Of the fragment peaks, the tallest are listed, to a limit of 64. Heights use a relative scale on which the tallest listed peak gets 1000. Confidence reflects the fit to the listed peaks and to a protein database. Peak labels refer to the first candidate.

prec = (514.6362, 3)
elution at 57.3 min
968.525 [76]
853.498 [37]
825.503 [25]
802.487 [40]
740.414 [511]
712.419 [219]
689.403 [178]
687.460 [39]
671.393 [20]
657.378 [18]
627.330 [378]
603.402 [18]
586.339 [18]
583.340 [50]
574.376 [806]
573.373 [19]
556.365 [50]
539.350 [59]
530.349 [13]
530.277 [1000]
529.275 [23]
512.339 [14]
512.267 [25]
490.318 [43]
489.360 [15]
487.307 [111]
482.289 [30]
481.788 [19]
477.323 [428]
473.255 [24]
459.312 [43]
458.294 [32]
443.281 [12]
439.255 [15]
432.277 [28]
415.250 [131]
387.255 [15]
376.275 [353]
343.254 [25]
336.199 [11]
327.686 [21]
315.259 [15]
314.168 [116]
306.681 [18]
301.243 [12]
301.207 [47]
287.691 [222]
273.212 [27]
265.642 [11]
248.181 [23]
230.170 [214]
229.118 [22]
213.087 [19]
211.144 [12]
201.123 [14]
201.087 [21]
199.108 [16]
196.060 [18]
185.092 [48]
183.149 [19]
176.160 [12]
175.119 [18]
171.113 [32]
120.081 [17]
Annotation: 171.113: internal-PT-CO | 183.149: internal-PL-CO | 185.092: internal-DP-CO | 199.108: internal-PT | 201.123: internal-LD-CO | 211.144: internal-PL | 213.087: internal-DP | 229.118: internal-LD | 230.170: cleaved tag | 273.212: a1 | 287.691: y3++ | 301.207: b1 | 336.199: y4-H2O++ | 376.275: y1 | 387.255: a2 | 415.250: b2 | 439.255: internal-DPLL | 458.294: y6++ | 459.312: y2-H2O | 477.323: y2 | 512.267: b3-H2O | 530.277: b3 | 556.365: y3-H2O | 574.376: y3 | 627.330: b4 | 671.393: y4-H2O | 689.403: y4 | 712.419: a5 | 740.414: b5 | 802.487: y5 | 825.503: a6 | 853.498: b6 | 968.525: b7
Assignment: (tmt)-ANDPLLDPTK(tmt)
Certainty: very high
Runners-up: none in contention
PTMs: a TMT 6/10/11-plex tag on the N-terminus and a TMT 6/10/11-plex tag on K10; Molecular formula: C63[13C]8H118N14[15N]2O21; Monoisotopic mass: 1540.8867 Da; Share of listed intensity explained: 85%; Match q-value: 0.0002; Protein: Eukaryotic translation initiation factor 3 subunit G-1 (eIF3g1, Q9W4X7); Location: 108-117; Organism: Drosophila melanogaster; Measured neutral mass: 1540.887 Da

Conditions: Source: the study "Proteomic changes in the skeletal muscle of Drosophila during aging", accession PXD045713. Taxon: Drosophila melanogaster. The protein sample was treated with trypsin for digestion. Acquisition: HCD on Orbitrap Fusion.